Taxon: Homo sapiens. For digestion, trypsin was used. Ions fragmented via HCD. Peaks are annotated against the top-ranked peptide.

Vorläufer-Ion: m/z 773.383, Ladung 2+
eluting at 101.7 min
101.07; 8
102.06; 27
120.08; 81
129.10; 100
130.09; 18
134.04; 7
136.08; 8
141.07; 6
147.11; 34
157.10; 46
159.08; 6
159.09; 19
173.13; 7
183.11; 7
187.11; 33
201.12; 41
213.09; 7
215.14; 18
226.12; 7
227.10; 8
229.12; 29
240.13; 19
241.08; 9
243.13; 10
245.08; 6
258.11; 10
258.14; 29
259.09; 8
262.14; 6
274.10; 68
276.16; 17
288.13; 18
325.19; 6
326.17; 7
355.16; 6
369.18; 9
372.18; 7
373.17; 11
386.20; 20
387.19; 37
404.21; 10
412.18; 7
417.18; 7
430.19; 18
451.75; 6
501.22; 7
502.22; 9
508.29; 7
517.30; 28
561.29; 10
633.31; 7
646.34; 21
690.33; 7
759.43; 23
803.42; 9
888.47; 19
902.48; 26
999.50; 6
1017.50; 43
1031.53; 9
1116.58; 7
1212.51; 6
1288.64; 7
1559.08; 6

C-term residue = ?
K, that is, lysine.

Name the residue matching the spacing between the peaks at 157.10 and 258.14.
The spacing comes out at 101.04. That corresponds to threonine (T), residue mass 101.05.

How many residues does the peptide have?
13 residues.

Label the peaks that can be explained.
- imm(Q), 101.07
- imm(E), 102.06
- a1, 129.10
- y1-NH3, 130.09
- int(TG-H2O), 141.07
- y1, 147.11
- b1, 157.10
- int(TG), 159.08
- int(VE-CO), 201.12
- int(EL-CO), 215.14
- int(VE), 229.12
- b2-H2O, 240.13
- int(EE-H2O), 241.08
- int(EL), 243.13
- int(QE), 258.11
- b2, 258.14
- int(EE), 259.09
- int(TGD), 274.10
- y2, 276.16
- int(EEL), 372.18
- int(TGDV), 373.17
- y3-H2O, 386.20
- y3-NH3, 387.19
- y3, 404.21
- b4-H2O, 412.18
- b4, 430.19
- int(EELE), 501.22
- y4, 517.30
- y5, 646.34
- y6, 759.43
- y7, 888.47
- y8-H2O, 999.50
- y8, 1017.50
- y9, 1116.58

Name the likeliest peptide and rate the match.
(+43.01)-LTGDVEELEIQEK
Probability: 98%

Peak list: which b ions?
b1, b2 and b4.

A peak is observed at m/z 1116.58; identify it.
m/z 1116.58 represents y9, namely the last 9 residues (VEELEIQEK), charge 1+.

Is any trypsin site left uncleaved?
None.

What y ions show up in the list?
y1, y2, y3, y4, y5, y6, y7, y8 and y9.